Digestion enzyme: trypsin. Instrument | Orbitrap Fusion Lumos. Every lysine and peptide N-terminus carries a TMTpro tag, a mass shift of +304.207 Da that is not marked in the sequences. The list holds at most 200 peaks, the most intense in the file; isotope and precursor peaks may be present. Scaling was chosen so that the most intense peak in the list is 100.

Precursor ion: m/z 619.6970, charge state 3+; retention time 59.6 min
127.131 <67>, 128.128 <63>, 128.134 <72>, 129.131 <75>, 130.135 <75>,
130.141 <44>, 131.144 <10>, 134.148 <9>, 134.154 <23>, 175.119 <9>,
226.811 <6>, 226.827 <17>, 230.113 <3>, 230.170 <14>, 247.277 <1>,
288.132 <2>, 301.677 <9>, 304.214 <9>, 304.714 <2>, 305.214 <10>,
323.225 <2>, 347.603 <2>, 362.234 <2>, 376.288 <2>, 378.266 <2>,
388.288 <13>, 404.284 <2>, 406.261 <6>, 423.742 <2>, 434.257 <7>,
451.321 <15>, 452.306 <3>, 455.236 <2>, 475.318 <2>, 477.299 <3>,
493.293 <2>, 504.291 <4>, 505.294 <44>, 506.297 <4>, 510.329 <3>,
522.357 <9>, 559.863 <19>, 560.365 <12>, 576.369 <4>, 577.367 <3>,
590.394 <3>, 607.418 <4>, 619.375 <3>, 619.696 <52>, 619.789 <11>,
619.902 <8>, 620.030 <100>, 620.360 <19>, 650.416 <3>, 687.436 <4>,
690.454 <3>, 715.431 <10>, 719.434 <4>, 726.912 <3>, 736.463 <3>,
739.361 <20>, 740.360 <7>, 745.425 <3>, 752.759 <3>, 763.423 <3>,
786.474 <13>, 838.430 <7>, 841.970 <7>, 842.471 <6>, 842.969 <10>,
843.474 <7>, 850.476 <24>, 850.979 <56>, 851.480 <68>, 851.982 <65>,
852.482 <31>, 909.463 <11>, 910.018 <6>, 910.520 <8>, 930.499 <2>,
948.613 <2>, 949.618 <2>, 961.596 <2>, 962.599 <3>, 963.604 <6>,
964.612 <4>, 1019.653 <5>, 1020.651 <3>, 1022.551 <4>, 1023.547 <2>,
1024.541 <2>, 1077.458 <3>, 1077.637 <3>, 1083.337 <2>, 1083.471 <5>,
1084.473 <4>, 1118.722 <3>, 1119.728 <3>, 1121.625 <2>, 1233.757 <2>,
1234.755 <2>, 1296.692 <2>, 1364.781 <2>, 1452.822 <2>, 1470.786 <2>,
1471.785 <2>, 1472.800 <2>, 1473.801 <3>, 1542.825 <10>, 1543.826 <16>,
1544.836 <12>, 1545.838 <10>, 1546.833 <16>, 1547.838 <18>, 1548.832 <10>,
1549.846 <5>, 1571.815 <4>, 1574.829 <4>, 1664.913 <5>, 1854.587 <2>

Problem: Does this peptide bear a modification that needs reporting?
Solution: No, none to report.

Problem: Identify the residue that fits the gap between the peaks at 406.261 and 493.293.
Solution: The interval measures 87.032 and matches serine (S), residue mass 87.032.

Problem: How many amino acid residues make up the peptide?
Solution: The peptide is 11 residues long.

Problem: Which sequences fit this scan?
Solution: TSMDVAIVEKR
How sure: 99%

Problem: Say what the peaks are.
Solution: 127.131 -> reporter | 128.128 -> reporter | 128.134 -> reporter | 129.131 -> reporter | 130.135 -> reporter | 130.141 -> reporter | 131.144 -> reporter | 134.148 -> reporter | 134.154 -> reporter | 175.119 -> y1 | 304.214 -> y2^2+ | 304.714 -> y2^2+ isotope | 305.214 -> intact tag | 378.266 -> a1 | 406.261 -> b1 | 493.293 -> b2 | 510.329 -> y6^2+ | 559.863 -> y7^2+ | 560.365 -> y7^2+ isotope | 590.394 -> y2-NH3 | 607.418 -> y2 | 619.696 -> precursor^3+ | 620.030 -> precursor^3+ isotope | 620.360 -> precursor^3+ 2nd isotope | 719.434 -> y3-NH3 | 736.463 -> y3 | 739.361 -> b4 | 740.360 -> b4 isotope | 838.430 -> b5 | 909.463 -> b6 | 948.613 -> y5 | 949.618 -> y5 isotope | 1019.653 -> y6 | 1020.651 -> y6 isotope | 1022.551 -> b7 | 1023.547 -> b7 isotope | 1024.541 -> b7 2nd isotope | 1118.722 -> y7 | 1119.728 -> y7 isotope | 1121.625 -> b8 | 1233.757 -> y8 | 1234.755 -> y8 isotope | 1364.781 -> y9

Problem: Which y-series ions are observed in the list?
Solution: y1, y2, y3, y5, y6, y7, y8 and y9.

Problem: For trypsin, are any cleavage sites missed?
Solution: 1 altogether: after K10.